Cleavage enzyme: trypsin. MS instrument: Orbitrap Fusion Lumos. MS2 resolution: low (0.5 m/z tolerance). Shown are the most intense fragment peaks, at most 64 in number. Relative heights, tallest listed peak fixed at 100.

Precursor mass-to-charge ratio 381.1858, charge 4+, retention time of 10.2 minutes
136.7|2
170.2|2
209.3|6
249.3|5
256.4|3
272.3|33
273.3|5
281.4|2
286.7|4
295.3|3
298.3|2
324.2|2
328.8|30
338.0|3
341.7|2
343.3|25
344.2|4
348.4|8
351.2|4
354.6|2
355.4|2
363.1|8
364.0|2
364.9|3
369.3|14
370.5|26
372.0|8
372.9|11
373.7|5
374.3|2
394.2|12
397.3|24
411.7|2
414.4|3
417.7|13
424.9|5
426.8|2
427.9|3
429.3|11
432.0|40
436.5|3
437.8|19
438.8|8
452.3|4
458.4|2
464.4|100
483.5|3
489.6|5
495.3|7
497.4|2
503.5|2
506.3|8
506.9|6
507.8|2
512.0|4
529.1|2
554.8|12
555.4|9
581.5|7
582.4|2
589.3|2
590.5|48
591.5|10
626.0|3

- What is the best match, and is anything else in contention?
  MLHDNRDEPAAPR
Estimated confidence: 98%
Next best: none close

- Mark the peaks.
  272.3 = y2+ | 343.3 = y3+ | 369.3 = y7-H2O++ | 370.5 = b9+++ | 394.2 = b10+++ | 397.3 = y4-NH3+ | 414.4 = y4+ | 417.7 = b11+++ | 464.4 = y12+++ | 554.8 = b9++ | 590.5 = b10++

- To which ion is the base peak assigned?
  m/z 464.4 is identified as y12+++, representing the last 12 residues (LHDNRDEPAAPR), charge 3+.

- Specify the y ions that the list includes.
  y2, y3, y4 and y12.

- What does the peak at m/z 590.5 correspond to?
  m/z 590.5 represents b10++, namely the first 10 residues (MLHDNRDEPA), charge 2+.